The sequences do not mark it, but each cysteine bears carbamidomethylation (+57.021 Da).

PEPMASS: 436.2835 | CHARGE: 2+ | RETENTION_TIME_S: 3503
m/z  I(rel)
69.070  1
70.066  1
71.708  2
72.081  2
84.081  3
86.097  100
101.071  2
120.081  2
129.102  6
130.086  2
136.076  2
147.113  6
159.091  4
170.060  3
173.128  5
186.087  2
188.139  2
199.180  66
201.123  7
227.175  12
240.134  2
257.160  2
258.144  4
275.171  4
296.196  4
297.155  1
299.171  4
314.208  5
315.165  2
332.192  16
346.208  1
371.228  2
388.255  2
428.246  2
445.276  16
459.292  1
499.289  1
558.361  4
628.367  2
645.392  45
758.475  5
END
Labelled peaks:
- y1 +K, 147.113
- y2 +Q, 275.171
- y3 +G, 332.192
- y4 +L, 445.276
- y5 +I, 558.361
- y6 +S, 645.392
- y7 +I, 758.475
- b2 +LI, 227.175
- b3 +S, 314.208
- y1-H2O, 129.102
- y1-NH3, 130.086
- y2-H2O, 257.160
- y2-NH3, 258.144
- y3-NH3, 315.165
- y4-NH3, 428.246
- y6-NH3, 628.367
- y7-NH3^2+, 371.228
- b3-H2O, 296.196
- a2, 199.180
- internal-IS-CO, 173.128
- internal-GQ, 186.087
- internal-IS, 201.123
- internal-LGQ, 299.171
- K-NH3 immonium, 84.081
- L/I immonium, 86.097
- Q immonium, 101.071
Top hit: LISILGQK, 99%
Mods: none
Calculated mass: 870.5539 Da
Mass error: -1.6 ppm
Bond coverage: 7 of 7
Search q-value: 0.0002
Source protein: Cardiolipin synthase (cls, D8DWP6)
Species: Segatella baroniae
Neutral mass: 870.552 Da
Stretches of unproven order: none

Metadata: Taxonomy: Segatella baroniae B14. The sample: strain: B14; material: cells; medium: M2-B. Digestion enzyme: trypsin. MS instrument: Q Exactive HF | fragmentation: HCD.